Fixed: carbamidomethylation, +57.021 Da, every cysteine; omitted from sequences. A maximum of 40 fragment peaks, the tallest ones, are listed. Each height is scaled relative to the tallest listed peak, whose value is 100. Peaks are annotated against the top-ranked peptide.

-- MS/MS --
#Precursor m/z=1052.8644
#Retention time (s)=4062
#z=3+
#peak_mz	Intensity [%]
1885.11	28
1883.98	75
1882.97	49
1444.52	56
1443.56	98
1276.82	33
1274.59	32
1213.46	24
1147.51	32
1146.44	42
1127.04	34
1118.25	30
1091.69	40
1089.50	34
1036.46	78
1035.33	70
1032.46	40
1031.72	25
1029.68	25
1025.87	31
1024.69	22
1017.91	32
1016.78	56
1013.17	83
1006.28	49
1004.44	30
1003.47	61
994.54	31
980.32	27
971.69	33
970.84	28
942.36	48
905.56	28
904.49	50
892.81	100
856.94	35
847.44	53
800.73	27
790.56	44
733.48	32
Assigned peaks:
733.48: y7
790.56: y8 +G
847.44: y9 +G
904.49: y10 +G
1032.46: y12 +GA
1089.50: y13 +G
1146.44: y14 +G
1274.59: y16 +GA
994.54: b10
800.73: b16^2+
856.94: b17^2+ +L
892.81: b18^2+ +A
1882.97: b19 +V
942.36: b19^2+
970.84: b20^2+ +G
1006.28: b21^2+ +A
1127.04: b25^2+
1276.82: b30^2+
1443.56: b33^2+ +M(+15.99)GE
1024.69: y24-18^2+
980.32: y33-18^3+
1091.69: b24^2+ or b11
905.56: y10 M+1
1147.51: y14 M+1
Candidates: {"(+42.01)-ASDKPGPGLEPQPVALLAVGAGGGAGGGGAM(+15.99)GEPR": "90%"}
Chemical formula: C134H218N40O46S
Matched intensity: 58%
Bonds covered: 15 of 34
Source protein: Neurobeachin (Nbea, Q9EPN1)
Protein's organism: Mus musculus
Observed mass: 3155.571 Da
Residues the ladder does not order: A1-E10, P11-L16, G24-A25, G29-A30, M31-E33, P34-R35

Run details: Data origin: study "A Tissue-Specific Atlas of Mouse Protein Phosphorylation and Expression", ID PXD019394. Derived from Mus musculus. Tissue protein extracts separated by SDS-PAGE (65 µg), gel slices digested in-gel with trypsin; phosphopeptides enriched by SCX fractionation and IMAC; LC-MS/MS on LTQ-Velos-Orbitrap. Conditions of this sample: run type: fraction series; material: brain; extract: whole proteome, in-gel tryptic digest; fraction: 1. Proteolysis was carried out with trypsin. The data were collected using CID fragmentation. The fragment scans are low resolution (about ±0.5 m/z).